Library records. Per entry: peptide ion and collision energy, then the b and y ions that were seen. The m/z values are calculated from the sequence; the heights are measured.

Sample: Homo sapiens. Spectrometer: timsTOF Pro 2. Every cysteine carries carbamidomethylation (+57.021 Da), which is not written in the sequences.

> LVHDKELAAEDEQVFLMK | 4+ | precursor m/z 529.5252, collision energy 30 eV
<peaks>
[278.153, 43] <y2>
[350.219, 56] <b3>
[391.237, 40] <y3>
[418.237, 31] <b7²⁺>
[453.756, 72] <b8²⁺>
[489.274, 77] <b9²⁺>
[538.306, 39] <y4>
[553.796, 43] <b10²⁺>
[593.341, 48] <b5>
[605.295, 32] <y10²⁺>
[611.309, 57] <b11²⁺>
[637.374, 40] <y5>
[675.830, 57] <b12²⁺>
[722.383, 37] <b6>
[739.860, 55] <b13²⁺>
[765.433, 24] <y6>
[835.467, 37] <b7>
[906.504, 100] <b8>
[977.541, 46] <b9>
[1106.584, 43] <b10>
[1221.611, 25] <b11>
</peaks>

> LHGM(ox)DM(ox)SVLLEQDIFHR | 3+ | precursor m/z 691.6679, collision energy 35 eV
<peaks>
[312.178, 65] <y2>
[402.654, 7] <b7²⁺>
[459.246, 100] <y3>
[472.733, 63] <y7²⁺>
[572.330, 57] <y4>
[687.357, 76] <y5>
[717.269, 47] <b6>
[815.416, 73] <y6>
[903.370, 85] <b8>
[911.927, 96] <y15²⁺>
[944.458, 61] <y7>
[949.942, 13] <b16²⁺>
[1057.542, 38] <y8>
[1129.538, 40] <b10>
[1170.627, 69] <y9>
</peaks>

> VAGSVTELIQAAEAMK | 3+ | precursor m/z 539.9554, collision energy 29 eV
<peaks>
[278.153, 80] <y2>
[349.190, 54] <y3>
[414.235, 54] <b5>
[478.233, 17] <y4>
[549.270, 100] <y5>
[552.292, 99] <y10²⁺>
[620.307, 99] <y6>
[644.325, 59] <b7>
[748.366, 86] <y7>
[757.409, 66] <b8>
[861.450, 22] <y8>
[974.534, 44] <y9>
[1204.624, 34] <y11>
</peaks>

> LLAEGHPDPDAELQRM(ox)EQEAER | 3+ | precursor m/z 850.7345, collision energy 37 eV
<peaks>
[227.175, 100] <b2>
[621.336, 63] <b6>
[632.300, 49] <y5>
[753.354, 97] <y12²⁺>
[833.415, 38] <b8>
[859.394, 57] <y14²⁺>
[916.908, 66] <y15²⁺>
[965.434, 54] <y16²⁺>
</peaks>

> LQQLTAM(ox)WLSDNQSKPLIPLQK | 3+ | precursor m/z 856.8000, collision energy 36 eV
<peaks>
[243.158, 43] <y4²⁺>
[370.208, 68] <b3>
[483.293, 36] <b4>
[485.308, 73] <y4>
[633.382, 100] <y11²⁺>
[655.377, 61] <b6>
[690.896, 88] <y12²⁺>
[734.412, 56] <y13²⁺>
[790.954, 50] <y14²⁺>
[883.994, 52] <y15²⁺>
[957.511, 52] <y16²⁺>
[1043.554, 72] <y18²⁺>
[1164.125, 48] <y20²⁺>
</peaks>

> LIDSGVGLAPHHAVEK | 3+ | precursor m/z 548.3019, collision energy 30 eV
<peaks>
[429.234, 100] <b4>
[486.256, 38] <b5>
[501.280, 31] <y9²⁺>
[529.791, 55] <y10²⁺>
[599.322, 73] <b12²⁺>
[607.836, 60] <y12²⁺>
[651.352, 58] <y13²⁺>
[708.865, 73] <y14²⁺>
[720.379, 12] <y6>
[817.432, 50] <y7>
[1001.553, 49] <y9>
</peaks>

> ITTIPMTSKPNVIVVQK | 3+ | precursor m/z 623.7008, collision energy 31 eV
<peaks>
[215.139, 17] <b2>
[275.171, 27] <y2>
[374.240, 17] <y3>
[429.271, 31] <b4>
[473.308, 10] <y4>
[512.829, 6] <y9²⁺>
[586.392, 32] <y5>
[606.869, 25] <y11²⁺>
[672.389, 34] <y12²⁺>
[685.461, 12] <y6>
[720.916, 100] <y13²⁺>
[758.412, 13] <b7>
[777.458, 33] <y14²⁺>
[827.982, 27] <y15²⁺>
[878.505, 29] <y16²⁺>
[896.556, 25] <y8>
[1024.651, 13] <y9>
[1212.731, 16] <y11>
[1440.824, 14] <y13>
</peaks>

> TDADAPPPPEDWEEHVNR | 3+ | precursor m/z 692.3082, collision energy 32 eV
<peaks>
[288.119, 29] <b3>
[403.146, 50] <b4>
[474.183, 41] <b5>
[485.230, 68] <y7²⁺>
[542.744, 40] <y8²⁺>
[571.236, 24] <b6>
[654.332, 43] <y5>
[655.792, 46] <y10²⁺>
[704.318, 44] <y11²⁺>
[752.844, 46] <y12²⁺>
[783.374, 24] <y6>
[801.371, 100] <y13²⁺>
[836.889, 32] <y14²⁺>
[929.921, 32] <y16²⁺>
[969.454, 18] <y7>
[1084.481, 21] <y8>
[1504.682, 20] <y12>
</peaks>

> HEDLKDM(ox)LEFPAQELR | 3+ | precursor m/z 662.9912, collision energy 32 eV
<peaks>
[499.734, 91] <b8²⁺>
[545.304, 34] <y4>
[564.255, 98] <b9²⁺>
[616.341, 42] <y5>
[623.315, 65] <b5>
[637.790, 76] <b10²⁺>
[713.394, 100] <y6>
[738.342, 47] <b6>
[860.462, 54] <y7>
[1127.504, 32] <b9>
</peaks>